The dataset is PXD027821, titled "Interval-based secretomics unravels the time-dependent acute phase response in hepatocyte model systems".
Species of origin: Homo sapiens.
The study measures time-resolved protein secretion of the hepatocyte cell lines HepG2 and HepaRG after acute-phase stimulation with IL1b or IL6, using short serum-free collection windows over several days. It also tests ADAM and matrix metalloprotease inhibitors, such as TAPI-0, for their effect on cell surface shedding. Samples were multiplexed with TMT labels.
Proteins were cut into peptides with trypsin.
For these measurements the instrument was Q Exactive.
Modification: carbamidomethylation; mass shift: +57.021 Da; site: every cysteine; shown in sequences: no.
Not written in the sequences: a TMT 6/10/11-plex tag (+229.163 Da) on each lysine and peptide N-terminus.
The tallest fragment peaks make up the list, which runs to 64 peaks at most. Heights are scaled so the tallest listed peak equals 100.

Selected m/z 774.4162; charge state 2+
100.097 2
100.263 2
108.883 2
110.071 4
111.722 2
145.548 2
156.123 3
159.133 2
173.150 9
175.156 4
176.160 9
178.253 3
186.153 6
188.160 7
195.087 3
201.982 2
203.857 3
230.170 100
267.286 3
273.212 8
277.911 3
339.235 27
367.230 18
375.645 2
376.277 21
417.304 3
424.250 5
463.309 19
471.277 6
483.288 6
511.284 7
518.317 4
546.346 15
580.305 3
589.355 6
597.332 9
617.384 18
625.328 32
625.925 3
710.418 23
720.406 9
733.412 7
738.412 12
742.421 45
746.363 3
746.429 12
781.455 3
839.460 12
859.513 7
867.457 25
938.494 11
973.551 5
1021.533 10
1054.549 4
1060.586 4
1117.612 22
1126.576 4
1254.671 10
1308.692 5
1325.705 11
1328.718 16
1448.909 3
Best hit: HGSNIEAM(+15.99)SK (99%)
Mods: oxidation on M8; Formula: C59[13C]8H112N16[15N]2O21S; Theoretical neutral mass: 1546.8179 Da; Error: -0.0 ppm; Matched intensity: 74%; Order not shown by the fragments: none
Fragment ions: y1+ at 376.28, y2+ at 463.31, b1+ at 367.23, b2+ at 424.25, b3+ at 511.28, b4+ at 625.33, b5+ at 738.41, b6+ at 867.46, b7+ at 938.49, y3-CH4SO+ at 546.35, y4-CH4SO+ at 617.38, y5-CH4SO+ at 746.43, y6-CH4SO+ at 859.51, y7-CH4SO+ at 973.55, y8-CH4SO+ at 1060.59, y9-CH4SO+ at 1117.61, b5-H2O+ at 720.41, b8-CH4SO+ at 1021.53, a1+ at 339.24, a3+ at 483.29, a4+ at 597.33, a5+ at 710.42, a6+ at 839.46, parent-CH4SO++ at 742.42, imm H at 110.07, whole tag at 230.17